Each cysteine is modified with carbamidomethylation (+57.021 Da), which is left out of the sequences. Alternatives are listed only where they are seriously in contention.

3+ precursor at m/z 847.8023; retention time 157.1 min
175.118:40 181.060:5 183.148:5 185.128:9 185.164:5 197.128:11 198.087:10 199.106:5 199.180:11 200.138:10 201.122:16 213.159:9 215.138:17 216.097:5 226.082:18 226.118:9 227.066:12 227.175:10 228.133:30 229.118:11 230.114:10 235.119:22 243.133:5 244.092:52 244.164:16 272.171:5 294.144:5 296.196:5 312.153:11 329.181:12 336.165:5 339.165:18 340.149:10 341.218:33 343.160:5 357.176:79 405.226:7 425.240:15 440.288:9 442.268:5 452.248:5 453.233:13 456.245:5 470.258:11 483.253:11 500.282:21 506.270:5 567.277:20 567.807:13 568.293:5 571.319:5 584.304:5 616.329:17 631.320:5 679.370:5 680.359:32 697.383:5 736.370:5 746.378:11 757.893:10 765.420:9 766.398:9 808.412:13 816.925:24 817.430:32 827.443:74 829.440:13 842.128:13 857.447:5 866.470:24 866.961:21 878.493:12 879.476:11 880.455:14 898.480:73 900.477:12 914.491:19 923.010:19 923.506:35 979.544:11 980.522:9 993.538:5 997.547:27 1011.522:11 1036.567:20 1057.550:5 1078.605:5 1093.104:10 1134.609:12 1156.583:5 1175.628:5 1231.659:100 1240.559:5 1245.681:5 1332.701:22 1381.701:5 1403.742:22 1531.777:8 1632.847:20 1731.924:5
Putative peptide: QDLINLLVTQATPHVAPVMPLDR
Est. probability: 99%
Modifications: none
Calculated monoisotopic mass: 2540.3785 Da
Precursor mass error: +2.6 ppm
Share of listed intensity explained: 82%
Cleavages seen: 18 of 22
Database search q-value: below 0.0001
Protein: GPI inositol-deacylase (Pgap1, Q3UUQ7)
Protein's organism: Mus musculus
Measured neutral mass: 2540.385 Da
Marked peaks: y1 175.118, internal-LV-28 185.164, internal-PV 197.128, internal-TP 199.106, internal-LI-28 199.180, internal-IN-28 200.138, internal-VT 201.122, internal-LV 213.159, a2 216.097, b2-18 226.082, b2-17 227.066, internal-LI 227.175, internal-IN 228.133, internal-DL 229.118, internal-TQ 230.114, internal-PH 235.119, b2 244.092, a3 329.181, internal-TPH 336.165, b3-18 339.165, b3-17 340.149, internal-LIN 341.218, b3 357.176, y7-18^2 405.226, internal-NLLV 440.288, a4 442.268, b4-18 452.248, b4-17 453.233, internal-DLIN 456.245, b4 470.258, y4-17 483.253, y4 500.282, b5-17 567.277, y10^2 567.807, b5 584.304, y11^2 616.329, y5 631.320, b6-18 679.370, b6-17 680.359, b6 697.383, y14-17^2 757.893, y14^2 766.398, y15-17^2 808.412, y15^2 816.925, y15^2+i 817.430, y7 827.443, precursor-17^3 842.128, y16-18^2 857.447, y16^2 866.470, y8-18 880.455, y8 898.480, y17-17^2 914.491, y17^2 923.010, y17^2+i 923.506, y18^2 979.544, y9-17 980.522, y9 997.547, y19^2 1036.567, y20^2 1093.104, y10 1134.609, b22-17^2 1175.628, y11 1231.659, y12 1332.701, y13 1403.742, y14 1531.777, y15 1632.847, y16 1731.924

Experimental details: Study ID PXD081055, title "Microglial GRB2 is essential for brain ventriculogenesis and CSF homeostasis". The biological source of the sample is Mus musculus. Experimental condition: material: whole brain; genotype: microglia-specific Grb2 knockout (Cx3cr1-Cre Grb2 fl/fl); health: hydrocephalus. Digestion enzyme: trypsin. Tandem mass spectra were obtained on Q Exactive Plus by means of HCD fragmentation.